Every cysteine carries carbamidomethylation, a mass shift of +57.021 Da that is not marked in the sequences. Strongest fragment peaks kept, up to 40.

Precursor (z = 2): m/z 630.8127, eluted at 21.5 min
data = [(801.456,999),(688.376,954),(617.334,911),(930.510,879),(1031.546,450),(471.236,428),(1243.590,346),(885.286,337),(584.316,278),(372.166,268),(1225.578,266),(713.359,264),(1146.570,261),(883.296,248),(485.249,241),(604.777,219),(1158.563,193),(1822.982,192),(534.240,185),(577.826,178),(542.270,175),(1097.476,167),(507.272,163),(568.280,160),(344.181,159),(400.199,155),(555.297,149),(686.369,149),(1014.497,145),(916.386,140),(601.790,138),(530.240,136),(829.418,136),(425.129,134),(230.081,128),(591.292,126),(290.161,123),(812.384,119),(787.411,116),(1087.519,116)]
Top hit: NDTELAYHVAK
Confidence: 99%
Other possibilities: none
Modified residues: none; Molecular formula: C55H85N15O19; Explained intensity: 55%; Bond coverage: 6 of 10; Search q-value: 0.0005
Ions assigned: {"b2": 230.081, "internal TEL": 344.181, "internal AYH": 372.166, "internal AYHV": 471.236, "internal LAYH": 485.249, "y9-18^2": 507.272, "y5": 617.334, "y6": 688.376, "y7": 801.456, "y8": 930.510, "y9": 1031.546, "b10-17": 1097.476, "y10": 1146.570}

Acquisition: Proteolysis: trypsin. Analysis was carried out on timsTOF Pro.